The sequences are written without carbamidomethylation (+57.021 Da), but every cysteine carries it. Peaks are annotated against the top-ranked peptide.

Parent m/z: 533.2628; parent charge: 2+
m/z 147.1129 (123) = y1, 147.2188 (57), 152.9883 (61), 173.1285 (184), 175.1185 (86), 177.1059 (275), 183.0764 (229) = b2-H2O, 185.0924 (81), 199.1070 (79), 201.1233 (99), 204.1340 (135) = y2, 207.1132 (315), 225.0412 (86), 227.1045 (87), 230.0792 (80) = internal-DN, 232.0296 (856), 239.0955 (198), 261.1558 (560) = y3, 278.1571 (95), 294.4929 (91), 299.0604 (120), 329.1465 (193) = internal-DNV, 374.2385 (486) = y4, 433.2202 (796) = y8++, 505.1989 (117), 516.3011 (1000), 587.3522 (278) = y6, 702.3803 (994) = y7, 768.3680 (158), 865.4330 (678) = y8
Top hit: (ac)-SAYDNVIGGK
Est. probability: 99%
Runners-up: -
PTMs: acetylation on the N-terminus
Precursor mass error: -2.6 ppm
Matched intensity: 53%
Observed mass: 1064.511 Da

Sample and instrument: Material from Arabidopsis thaliana was analysed. Peptides were produced with trypsin as the protease.